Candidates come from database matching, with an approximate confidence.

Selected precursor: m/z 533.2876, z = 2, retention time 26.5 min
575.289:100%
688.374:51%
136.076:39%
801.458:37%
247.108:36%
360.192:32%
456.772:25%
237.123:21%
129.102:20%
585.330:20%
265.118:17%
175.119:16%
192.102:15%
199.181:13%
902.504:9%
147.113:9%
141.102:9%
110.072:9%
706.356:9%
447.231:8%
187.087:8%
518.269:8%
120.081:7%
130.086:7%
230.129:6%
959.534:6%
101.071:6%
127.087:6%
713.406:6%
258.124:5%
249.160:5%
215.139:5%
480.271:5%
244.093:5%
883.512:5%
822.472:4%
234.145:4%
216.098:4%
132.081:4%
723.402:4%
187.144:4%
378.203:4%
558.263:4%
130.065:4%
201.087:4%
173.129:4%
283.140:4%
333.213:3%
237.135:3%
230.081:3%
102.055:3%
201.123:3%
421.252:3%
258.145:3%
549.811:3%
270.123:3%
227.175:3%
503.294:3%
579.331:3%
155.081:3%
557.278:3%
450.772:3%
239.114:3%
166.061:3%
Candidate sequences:
#1 YTLIGASGQR (confidence 0.99)
Molecular formula: C46H76N14O15 | Precursor error: -0.8 ppm | From protein: Complement C3 (C3, P01024) | Residues: 535-544 | Peptide ends: one end was not made by the enzyme | Order taken from the database: S7-Q9
Peak labels: imm Q 101.071, imm Y 136.076, y1 175.119, int TL-CO 187.144, int LI-CO 199.181, int TL 215.139, int GAS 216.098, int LI 227.175, a2 237.123, b2-H2O 247.108, b2 265.118, b3 378.203, y4 447.231, y5 518.269, y6-H2O 557.278, y6-NH3 558.263, y6 575.289, y7 688.374, y8 801.458, y9 902.504

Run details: Organisms in this study: Homo sapiens and Mycobacterium tuberculosis H37Rv. Sample details: material: exhaled breath condensate; extract: total protein, trypsin digest. Digested with trypsin. Instrument of acquisition: Q Exactive HF-X.